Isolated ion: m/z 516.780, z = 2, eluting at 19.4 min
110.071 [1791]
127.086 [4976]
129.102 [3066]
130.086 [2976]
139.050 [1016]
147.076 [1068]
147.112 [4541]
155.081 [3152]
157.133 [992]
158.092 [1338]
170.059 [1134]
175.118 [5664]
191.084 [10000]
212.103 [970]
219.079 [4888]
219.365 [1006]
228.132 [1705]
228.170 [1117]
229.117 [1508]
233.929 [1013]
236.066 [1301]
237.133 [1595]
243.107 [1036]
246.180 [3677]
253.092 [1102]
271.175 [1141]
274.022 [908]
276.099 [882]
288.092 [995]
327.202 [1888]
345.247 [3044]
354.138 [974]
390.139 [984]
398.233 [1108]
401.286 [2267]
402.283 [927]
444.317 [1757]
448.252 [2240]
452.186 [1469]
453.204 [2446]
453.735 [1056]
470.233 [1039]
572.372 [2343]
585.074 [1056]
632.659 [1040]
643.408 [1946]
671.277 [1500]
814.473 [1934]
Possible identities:
1) M(ox)AGNAGAVVVK, secure, 99%
Mods: oxidation on M1
Calculated mass: 1031.5434 Da
Bond coverage: 8 of 10
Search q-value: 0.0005
Observed mass: 1031.545 Da
Ion assignments: 129.102 y1-H2O, 130.086 y1-NH3, 147.112 y1, 155.081 b2-CH4SO, 191.084 a2, 212.103 b3-CH4SO, 219.079 b2, 228.132 int. GAV, 228.170 y2-H2O, 243.107 int. AGN, 246.180 y2, 276.099 b3, 327.202 int. GAVV, 345.247 y3, 390.139 b4, 444.317 y4, 572.372 y6, 643.408 y7, 671.277 b8-NH3, 814.473 y9

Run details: The proteins underwent trypsin digestion. Data were collected with HCD fragmentation on Q Exactive.